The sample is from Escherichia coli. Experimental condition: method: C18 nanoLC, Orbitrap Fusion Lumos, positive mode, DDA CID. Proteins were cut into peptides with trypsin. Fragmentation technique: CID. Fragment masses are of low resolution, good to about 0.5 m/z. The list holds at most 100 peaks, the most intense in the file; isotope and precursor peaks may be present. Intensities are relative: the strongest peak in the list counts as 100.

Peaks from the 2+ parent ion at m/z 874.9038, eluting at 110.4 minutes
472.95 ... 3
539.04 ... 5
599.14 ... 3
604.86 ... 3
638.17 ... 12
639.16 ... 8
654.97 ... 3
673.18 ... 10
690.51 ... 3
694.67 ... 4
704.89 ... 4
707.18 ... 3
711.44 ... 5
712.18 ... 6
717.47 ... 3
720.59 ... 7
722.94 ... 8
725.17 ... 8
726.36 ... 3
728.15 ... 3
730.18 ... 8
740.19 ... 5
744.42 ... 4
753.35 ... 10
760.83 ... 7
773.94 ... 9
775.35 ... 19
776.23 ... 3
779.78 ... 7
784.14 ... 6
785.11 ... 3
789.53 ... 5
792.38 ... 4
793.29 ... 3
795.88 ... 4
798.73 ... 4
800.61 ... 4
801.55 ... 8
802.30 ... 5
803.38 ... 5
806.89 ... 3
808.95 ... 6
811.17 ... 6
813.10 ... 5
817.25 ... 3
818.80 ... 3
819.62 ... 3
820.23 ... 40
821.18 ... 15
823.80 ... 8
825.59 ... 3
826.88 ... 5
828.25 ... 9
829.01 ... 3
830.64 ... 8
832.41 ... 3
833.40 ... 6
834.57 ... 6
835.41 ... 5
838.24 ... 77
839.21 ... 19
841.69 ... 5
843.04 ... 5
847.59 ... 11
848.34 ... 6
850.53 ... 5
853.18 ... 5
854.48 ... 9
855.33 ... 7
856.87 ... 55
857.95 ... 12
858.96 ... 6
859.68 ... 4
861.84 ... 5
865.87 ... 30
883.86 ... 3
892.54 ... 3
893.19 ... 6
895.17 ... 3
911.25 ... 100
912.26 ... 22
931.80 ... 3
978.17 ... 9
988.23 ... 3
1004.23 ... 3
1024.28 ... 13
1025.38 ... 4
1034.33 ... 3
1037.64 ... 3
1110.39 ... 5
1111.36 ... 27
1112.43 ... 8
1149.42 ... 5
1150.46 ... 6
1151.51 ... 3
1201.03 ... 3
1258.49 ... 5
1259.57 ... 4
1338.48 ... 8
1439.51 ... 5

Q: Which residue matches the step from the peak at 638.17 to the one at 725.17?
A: The difference is 87.00, which corresponds to serine (S), residue mass 87.03.

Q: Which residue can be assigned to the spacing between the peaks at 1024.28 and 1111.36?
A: A difference of 87.08 is observed; it matches serine (S), residue mass 87.03.

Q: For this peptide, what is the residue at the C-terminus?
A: Tyrosine, Y.

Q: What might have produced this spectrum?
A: {"EVDFFSIGTNDLTQY": "99%"}

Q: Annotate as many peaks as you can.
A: 639.16 is y5, 753.35 is y6 +N, 911.25 is y8 +GT, 1024.28 is y9 +I, 1111.36 is y10 +S, 1258.49 is y11 +F, 638.17 is b5, 725.17 is b6 +S, 838.24 is b7 +I, 1110.39 is b10 +GTN, 1338.48 is b12 +DL, 1439.51 is b13 +T, 707.18 is b6-H2O, 820.23 is b7-H2O, 865.87 is p-H2O++, 726.36 is b6 isotope, 821.18 is b7-H2O isotope, 839.21 is b7 isotope, 912.26 is y8 isotope, 1025.38 is y9 isotope, 1112.43 is y10 isotope, 1259.57 is y11 isotope

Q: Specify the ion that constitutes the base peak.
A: m/z 911.25 is identified as y8, representing the last 8 residues (GTNDLTQY), charge 1+.

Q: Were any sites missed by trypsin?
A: None present.

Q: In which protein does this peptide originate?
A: Phosphoenolpyruvate-protein phosphotransferase (ptsI, P08839), residues 445 to 459.